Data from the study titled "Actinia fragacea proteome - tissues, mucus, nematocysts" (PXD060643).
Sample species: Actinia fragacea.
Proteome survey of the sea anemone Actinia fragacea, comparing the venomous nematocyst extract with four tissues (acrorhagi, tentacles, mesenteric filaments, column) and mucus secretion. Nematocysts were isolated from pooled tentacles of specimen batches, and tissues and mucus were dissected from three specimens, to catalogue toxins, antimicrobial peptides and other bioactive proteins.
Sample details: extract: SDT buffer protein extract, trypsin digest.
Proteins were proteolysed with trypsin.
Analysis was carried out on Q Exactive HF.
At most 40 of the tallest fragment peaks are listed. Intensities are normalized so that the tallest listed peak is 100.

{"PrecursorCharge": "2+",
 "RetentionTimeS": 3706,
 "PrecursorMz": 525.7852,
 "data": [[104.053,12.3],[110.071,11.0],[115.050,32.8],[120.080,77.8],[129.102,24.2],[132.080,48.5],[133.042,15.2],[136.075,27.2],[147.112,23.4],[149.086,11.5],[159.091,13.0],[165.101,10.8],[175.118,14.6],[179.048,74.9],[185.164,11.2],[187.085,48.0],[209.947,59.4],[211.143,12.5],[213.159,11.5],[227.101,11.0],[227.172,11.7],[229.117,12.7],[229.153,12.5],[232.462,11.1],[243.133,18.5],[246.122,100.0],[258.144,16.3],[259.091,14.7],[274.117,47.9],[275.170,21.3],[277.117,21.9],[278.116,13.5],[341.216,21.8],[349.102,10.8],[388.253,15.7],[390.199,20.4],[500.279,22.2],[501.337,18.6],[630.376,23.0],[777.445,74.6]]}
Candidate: SWFEILQK
Chance of being right: 99%
Mass error: +1.2 ppm; Measured neutral mass: 1049.556 Da
What each peak is: 147.112: y1 | 275.170: y2 | 388.253: y3 | 501.337: y4 | 630.376: y5 | 777.445: y6 | 274.117: b2 | 129.102: y1-H2O | 258.144: y2-NH3 | 246.122: a2 | 227.172: int IL | 243.133: int EI | 277.117: int FE | 390.199: int FEI | 120.080: Imm-F | 159.091: Imm-W